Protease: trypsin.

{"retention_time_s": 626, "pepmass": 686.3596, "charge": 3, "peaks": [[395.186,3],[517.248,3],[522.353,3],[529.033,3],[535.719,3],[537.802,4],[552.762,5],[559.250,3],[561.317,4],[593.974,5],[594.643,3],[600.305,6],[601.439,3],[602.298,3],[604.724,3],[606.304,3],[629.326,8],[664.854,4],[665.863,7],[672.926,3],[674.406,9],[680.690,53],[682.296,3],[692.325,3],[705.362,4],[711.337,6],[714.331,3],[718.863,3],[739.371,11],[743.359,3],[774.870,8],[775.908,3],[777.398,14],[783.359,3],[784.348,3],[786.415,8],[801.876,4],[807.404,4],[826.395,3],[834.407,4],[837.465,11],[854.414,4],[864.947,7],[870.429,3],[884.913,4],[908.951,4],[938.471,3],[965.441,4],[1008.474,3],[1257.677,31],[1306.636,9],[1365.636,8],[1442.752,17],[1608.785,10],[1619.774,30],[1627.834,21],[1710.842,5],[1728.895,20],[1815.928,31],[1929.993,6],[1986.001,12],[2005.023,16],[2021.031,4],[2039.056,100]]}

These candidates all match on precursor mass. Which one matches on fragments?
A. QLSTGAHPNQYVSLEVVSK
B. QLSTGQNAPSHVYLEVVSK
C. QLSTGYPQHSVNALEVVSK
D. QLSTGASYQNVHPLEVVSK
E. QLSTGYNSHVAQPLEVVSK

Choice B (QLSTGQNAPSHVYLEVVSK). Matched b and y ions: 7 for A, 11 for B, 7 for C, 7 for D and 7 for E.

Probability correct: 99%
Ions assigned: 552.762 = b11-NH3(2+); 561.317 = y5; 602.298 = b12-NH3(2+); 664.854 = y12(2+); 674.406 = y6; 680.690 = precursor-NH3(3+); 692.325 = b13(2+); 711.337 = b7-H2O; 777.398 = y14-NH3(2+); 783.359 = b8-NH3; 837.465 = y7; 854.414 = b16-NH3(2+); 864.947 = y16(2+); 1257.677 = y11; 1365.636 = b13-H2O; 1442.752 = y13; 1608.785 = b15-NH3; 1627.834 = y15; 1710.842 = y16-H2O; 1728.895 = y16; 1815.928 = y17